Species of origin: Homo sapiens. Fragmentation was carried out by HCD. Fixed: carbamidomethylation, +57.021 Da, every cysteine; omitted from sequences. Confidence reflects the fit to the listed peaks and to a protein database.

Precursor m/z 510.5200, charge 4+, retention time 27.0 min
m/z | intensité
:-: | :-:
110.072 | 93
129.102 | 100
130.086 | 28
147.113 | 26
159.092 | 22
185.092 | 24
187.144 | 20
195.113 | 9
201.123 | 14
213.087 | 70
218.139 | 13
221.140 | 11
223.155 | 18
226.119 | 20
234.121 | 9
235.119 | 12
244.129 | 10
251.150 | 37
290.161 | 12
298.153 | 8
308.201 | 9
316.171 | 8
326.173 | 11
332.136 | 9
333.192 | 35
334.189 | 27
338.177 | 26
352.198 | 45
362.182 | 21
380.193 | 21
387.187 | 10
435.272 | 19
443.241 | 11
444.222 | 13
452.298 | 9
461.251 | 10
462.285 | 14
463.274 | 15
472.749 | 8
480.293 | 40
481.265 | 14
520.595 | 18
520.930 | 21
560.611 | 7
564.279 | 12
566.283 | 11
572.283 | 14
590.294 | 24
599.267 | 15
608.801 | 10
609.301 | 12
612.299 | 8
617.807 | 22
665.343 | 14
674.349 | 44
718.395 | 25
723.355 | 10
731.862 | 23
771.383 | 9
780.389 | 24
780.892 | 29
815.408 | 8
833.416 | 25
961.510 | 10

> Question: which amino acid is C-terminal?
K, that is, lysine.

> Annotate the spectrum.
147.113: y1
333.192: y2
461.251: y3
590.294: y4
718.395: y5
833.416: y6
961.510: y7
617.807: y10++
674.349: y11++
731.862: y12++
780.389: y13++
520.595: y13+++
566.283: y14+++
480.293: b4
129.102: y1-H2O
130.086: y1-NH3
443.241: y3-H2O
444.222: y3-NH3
572.283: y4-H2O
815.408: y6-H2O
472.749: y7-NH3++
608.801: y10-H2O++
665.343: y11-H2O++
723.355: y12-NH3++
771.383: y13-H2O++
462.285: b4-H2O
338.177: b6-NH3++
452.298: a4
185.092: internal-PD-CO
213.087: internal-PD
223.155: internal-LH-CO
235.119: internal-HP
244.129: internal-DK
251.150: internal-LH
326.173: internal-PDL
334.189: internal-TLH-H2O
352.198: internal-TLH
387.187: internal-DLGT
599.267: internal-PDLGTD
110.072: imm H
159.092: imm W
520.930: y13+++ iso1
609.301: y10-H2O++ iso1
780.892: y13++ iso1

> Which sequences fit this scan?
KTLHPDLGTDKDKEQWK, firm, 99%

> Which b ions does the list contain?
b4.

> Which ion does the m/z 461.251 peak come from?
For m/z 461.251, the assignment is y3: the last 3 residues (QWK), charge 1+.

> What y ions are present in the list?
y1, y2, y3, y4, y5, y6, y7, y10, y11, y12, y13 and y14.

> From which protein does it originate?
L-lactate dehydrogenase A chain (LDHA, P00338), residues 212 to 228.